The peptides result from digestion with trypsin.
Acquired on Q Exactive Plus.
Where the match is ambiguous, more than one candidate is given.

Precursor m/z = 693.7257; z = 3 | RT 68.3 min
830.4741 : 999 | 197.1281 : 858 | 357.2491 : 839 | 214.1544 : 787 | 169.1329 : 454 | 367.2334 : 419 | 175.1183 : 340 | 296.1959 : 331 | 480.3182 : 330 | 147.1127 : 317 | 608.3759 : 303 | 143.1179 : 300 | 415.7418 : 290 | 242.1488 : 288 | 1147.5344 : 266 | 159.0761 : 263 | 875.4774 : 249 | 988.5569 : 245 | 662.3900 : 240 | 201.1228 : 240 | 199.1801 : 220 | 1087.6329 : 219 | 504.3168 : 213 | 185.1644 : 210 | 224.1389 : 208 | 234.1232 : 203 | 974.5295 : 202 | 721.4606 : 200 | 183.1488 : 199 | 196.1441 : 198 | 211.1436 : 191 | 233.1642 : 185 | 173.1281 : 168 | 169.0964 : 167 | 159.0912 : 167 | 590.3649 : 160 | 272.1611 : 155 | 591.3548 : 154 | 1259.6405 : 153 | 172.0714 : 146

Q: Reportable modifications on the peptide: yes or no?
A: No, none.

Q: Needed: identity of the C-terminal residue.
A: K, that is, lysine.

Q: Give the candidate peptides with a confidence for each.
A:
* QLPVVAIVGNNGSPASAFPLK (confidence 0.99)

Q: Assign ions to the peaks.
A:
- y1, 147.1127
- int. AS, 159.0761
- int. PA, 169.0964
- int. PV-CO, 169.1329
- int. GN, 172.0714
- int. LP-CO, 183.1488
- int. PV, 197.1281
- int. LP, 211.1436
- a2, 214.1544
- b2-H2O, 224.1389
- b2, 242.1488
- int. PVV, 296.1959
- y3, 357.2491
- int. PVVA, 367.2334
- y8(2+), 415.7418
- int. PVVAI, 480.3182
- y4, 504.3168
- b6-H2O, 590.3649
- b6-NH3, 591.3548
- b6, 608.3759
- y6, 662.3900
- b7, 721.4606
- y8, 830.4741
- y10, 974.5295
- b11-H2O, 1087.6329
- y13, 1259.6405

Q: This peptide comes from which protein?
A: Uncharacterized protein (PTTT1_LOCUS54989, A0A8J9SH94), residues 46 to 66.

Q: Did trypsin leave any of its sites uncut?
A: None.